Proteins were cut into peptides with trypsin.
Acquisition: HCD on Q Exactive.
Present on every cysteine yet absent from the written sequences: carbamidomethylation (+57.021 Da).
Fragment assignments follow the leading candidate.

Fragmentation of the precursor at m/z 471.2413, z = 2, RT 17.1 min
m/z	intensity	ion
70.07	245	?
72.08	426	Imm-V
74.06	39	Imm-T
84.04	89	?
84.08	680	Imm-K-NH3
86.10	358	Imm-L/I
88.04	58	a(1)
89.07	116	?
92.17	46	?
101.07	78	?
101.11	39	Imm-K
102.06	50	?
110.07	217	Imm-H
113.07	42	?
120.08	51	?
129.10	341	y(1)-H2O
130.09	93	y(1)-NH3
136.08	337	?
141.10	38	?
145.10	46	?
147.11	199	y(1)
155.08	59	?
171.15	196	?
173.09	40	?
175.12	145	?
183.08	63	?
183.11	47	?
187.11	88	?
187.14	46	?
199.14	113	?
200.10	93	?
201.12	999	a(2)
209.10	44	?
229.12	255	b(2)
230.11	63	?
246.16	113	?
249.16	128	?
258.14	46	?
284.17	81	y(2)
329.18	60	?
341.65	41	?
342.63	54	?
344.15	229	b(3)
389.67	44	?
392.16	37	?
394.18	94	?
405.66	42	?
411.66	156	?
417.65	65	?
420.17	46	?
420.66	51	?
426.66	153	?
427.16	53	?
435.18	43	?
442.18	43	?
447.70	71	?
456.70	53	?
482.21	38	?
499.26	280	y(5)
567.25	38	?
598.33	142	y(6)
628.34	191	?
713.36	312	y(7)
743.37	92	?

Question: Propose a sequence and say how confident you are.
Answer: DLDVGGTHK, probability 99%

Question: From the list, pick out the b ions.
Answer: b2 and b3.

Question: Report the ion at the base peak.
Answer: Assignment for m/z 201.12: a(2), i.e. the first 2 residues (DL), charge 1+, minus CO.